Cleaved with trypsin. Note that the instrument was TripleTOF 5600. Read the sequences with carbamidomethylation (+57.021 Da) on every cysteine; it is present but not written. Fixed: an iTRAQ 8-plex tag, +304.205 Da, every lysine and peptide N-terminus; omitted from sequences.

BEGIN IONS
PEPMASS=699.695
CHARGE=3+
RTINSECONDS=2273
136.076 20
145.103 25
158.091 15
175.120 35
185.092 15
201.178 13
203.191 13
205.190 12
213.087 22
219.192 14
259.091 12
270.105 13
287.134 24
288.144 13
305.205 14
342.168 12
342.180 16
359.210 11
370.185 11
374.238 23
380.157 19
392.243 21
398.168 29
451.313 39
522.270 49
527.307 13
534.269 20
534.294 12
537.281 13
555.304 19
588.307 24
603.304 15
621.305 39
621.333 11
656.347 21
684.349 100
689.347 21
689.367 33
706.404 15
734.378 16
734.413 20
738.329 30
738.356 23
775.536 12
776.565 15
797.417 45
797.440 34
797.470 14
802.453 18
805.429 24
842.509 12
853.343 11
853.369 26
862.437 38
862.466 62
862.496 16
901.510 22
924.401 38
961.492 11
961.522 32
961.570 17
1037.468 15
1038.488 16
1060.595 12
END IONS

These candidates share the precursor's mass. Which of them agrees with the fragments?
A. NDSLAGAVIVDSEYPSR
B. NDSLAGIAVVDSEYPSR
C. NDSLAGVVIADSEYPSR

C, namely NDSLAGVVIADSEYPSR.

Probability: 99%
Peak annotations:
- 136.076: Y immonium
- 158.091: y1-NH3+
- 175.120: y1+
- 342.180: y3-NH3+
- 359.210: y3+
- 522.270: y4+
- 603.304: b3-H2O+
- 621.305: b3+
- 706.404: a4+
- 734.413: b4+
- 738.329: y6+
- 805.429: b5+
- 853.369: y7+
- 862.466: b6+
- 924.401: y8+
- 961.522: b7+
- 1060.595: b8+